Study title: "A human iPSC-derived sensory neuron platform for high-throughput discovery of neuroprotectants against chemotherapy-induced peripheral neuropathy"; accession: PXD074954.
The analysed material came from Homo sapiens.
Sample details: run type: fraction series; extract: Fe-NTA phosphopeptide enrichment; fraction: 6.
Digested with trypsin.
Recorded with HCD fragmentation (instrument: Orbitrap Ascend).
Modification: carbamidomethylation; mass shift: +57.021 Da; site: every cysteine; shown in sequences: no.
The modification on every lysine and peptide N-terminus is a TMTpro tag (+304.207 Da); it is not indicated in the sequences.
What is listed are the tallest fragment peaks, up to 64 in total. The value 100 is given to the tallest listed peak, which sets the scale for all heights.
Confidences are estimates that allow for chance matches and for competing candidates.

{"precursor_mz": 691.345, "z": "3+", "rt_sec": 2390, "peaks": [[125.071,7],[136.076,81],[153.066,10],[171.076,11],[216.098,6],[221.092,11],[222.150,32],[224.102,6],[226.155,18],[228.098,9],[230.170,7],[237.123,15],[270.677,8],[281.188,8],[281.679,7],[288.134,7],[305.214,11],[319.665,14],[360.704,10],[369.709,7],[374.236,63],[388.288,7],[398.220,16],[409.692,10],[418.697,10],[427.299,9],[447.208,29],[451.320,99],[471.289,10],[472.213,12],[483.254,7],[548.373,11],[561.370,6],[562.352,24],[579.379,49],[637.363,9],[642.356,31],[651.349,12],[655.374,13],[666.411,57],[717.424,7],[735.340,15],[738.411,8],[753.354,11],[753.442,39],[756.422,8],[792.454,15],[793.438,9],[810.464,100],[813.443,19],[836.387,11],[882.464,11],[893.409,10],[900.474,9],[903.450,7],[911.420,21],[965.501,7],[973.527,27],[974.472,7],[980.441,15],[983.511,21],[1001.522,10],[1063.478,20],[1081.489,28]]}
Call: S[+79.9663]PPSTGSTYGSSQK
Reliability: 99%
Modifications: phosphorylation on S1; Calculated monoisotopic mass: 2071.0120 Da; Intensity explained: 61%; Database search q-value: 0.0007; Protein: Thyroid hormone receptor-associated protein 3 (THRAP3, Q9Y2W1); Species: Homo sapiens; Order not fixed by the main ion series: P2-S4, T5-G6, S7-T8
Labelled peaks: {"136.08": "Y immonium", "216.10": "internal SQ", "221.09": "internal YG", "281.68": "y(2)-NH3^2", "305.21": "tag ion", "451.32": "y(1)", "471.29": "b(2)-H3PO4", "472.21": "b(1)", "561.37": "y(2)-H2O", "562.35": "y(2)-NH3", "579.38": "y(2)", "655.37": "b(4)-H3PO4", "666.41": "y(3)", "735.34": "b(4)-H2O", "753.35": "b(4)", "753.44": "y(4)", "756.42": "b(5)-H3PO4", "792.45": "y(5)-H2O", "793.44": "y(5)-NH3", "810.46": "y(5)", "813.44": "b(6)-H3PO4", "836.39": "b(5)-H2O", "893.41": "b(6)-H2O", "900.47": "b(7)-H3PO4", "911.42": "b(6)", "973.53": "y(6)", "980.44": "b(7)-H2O", "1001.52": "b(8)-H3PO4", "1081.49": "b(8)-H2O"}